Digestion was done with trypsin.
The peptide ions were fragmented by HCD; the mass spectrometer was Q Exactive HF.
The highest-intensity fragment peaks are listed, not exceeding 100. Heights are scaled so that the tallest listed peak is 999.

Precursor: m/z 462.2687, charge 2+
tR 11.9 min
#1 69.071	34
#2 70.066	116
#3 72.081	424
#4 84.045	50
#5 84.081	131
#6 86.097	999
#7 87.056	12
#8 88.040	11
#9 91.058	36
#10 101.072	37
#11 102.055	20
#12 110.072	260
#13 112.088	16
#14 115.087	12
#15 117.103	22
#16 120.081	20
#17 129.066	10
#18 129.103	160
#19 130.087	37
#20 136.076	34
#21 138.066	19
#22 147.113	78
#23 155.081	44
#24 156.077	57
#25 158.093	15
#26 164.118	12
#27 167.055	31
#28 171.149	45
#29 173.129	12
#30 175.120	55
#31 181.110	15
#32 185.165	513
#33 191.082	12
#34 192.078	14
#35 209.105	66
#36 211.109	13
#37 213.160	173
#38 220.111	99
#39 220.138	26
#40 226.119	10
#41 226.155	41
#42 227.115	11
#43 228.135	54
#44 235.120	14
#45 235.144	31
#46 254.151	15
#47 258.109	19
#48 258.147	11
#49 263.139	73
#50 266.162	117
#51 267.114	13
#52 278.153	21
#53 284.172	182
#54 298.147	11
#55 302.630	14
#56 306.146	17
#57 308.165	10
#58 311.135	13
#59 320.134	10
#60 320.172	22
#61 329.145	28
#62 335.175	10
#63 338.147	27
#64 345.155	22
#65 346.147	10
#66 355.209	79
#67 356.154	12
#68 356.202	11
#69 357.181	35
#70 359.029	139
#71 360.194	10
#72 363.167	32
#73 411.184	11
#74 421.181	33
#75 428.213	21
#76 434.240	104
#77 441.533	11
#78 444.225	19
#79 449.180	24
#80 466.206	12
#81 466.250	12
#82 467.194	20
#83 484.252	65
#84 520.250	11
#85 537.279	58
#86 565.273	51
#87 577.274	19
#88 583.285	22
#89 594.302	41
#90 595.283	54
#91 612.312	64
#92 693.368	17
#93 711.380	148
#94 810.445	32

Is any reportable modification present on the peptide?
Modifications to report: none.

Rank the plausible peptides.
IVVQEAHK (prob. 99%)

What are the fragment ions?
72.081 imm V
84.045 imm E-H2O
84.081 imm K-NH3
86.097 imm L/I
101.072 imm Q
102.055 imm E
110.072 imm H
129.103 y1-H2O
130.087 y1-NH3
147.113 y1
181.110 internal-AH-CO
185.165 a2
209.105 internal-AH
213.160 b2
228.135 internal-VQ
258.109 internal-QE
266.162 y2-H2O
284.172 y2
298.147 y5-NH3++
311.135 internal-QEA-H2O
320.134 internal-EAH-H2O
329.145 internal-QEA
338.147 internal-EAH
355.209 y3
428.213 internal-VQEA
466.206 internal-QEAH
484.252 y4
594.302 y5-H2O
595.283 y5-NH3
612.312 y5
693.368 y6-H2O
711.380 y6
810.445 y7

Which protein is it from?
Rhoptry neck protein 3 (PF3D7_1252100, Q8I4R5), residues 681 to 688.

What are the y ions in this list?
y1, y2, y3, y4, y5, y6 and y7.